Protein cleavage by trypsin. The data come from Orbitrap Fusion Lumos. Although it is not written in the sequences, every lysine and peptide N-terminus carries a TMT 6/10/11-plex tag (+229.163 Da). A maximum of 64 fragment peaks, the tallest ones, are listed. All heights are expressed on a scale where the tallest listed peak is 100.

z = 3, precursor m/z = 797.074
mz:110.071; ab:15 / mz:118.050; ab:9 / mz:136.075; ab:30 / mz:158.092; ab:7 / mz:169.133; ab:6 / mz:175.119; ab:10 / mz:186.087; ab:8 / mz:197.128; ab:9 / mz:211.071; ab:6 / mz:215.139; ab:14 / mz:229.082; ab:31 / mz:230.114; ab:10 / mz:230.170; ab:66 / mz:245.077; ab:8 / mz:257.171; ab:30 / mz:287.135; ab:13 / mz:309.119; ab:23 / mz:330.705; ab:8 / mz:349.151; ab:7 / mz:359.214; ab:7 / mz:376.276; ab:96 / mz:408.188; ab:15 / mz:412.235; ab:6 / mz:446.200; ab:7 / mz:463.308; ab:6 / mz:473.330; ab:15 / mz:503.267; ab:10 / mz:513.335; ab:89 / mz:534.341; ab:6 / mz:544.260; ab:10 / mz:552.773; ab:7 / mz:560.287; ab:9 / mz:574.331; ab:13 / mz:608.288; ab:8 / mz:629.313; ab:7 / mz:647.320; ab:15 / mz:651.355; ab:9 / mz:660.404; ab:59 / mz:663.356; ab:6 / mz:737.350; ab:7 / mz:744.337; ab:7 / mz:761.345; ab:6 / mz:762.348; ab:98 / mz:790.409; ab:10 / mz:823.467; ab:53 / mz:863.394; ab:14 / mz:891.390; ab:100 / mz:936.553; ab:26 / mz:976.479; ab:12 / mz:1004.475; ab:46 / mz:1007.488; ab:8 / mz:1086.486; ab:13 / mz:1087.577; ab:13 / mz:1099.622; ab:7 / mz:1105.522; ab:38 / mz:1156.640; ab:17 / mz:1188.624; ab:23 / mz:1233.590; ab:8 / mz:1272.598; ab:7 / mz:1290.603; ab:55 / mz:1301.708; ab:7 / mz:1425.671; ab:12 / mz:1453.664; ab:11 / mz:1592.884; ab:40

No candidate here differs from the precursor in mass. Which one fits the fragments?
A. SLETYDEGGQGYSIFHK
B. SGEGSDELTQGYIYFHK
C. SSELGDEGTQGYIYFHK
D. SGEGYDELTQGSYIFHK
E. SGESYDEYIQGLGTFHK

Selected: B, SGEGSDELTQGYIYFHK. b and y ions that find a matching peak: 6 for A, 20 for B, 16 for C, 10 for D and 7 for E.

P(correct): 99%
Interpreted peaks: y1 = 376.276, y2 = 513.335, y2^2 = 257.171, y3 = 660.404, y3^2 = 330.705, y4 = 823.467, y4^2 = 412.235, y5 = 936.553, y6 = 1099.622, y7 = 1156.640, b3 = 503.267, b4 = 560.287, b5 = 647.320, b6 = 762.348, b7 = 891.390, b8 = 1004.475, b9 = 1105.522, b10 = 1233.590, b11 = 1290.603, b12 = 1453.664, b5-H2O = 629.313, b6-H2O = 744.337, b11-H2O = 1272.598, a7 = 863.394, a8 = 976.479, a12 = 1425.671, int(QG-CO) = 158.092, int(QG) = 186.087, int(LT-H2O) = 197.128, int(LT) = 215.139, int(TQ) = 230.114, int(DE) = 245.077, int(TQG) = 287.135, int(QGY) = 349.151, imm H = 110.071, imm Y = 136.075, tag ion = 230.170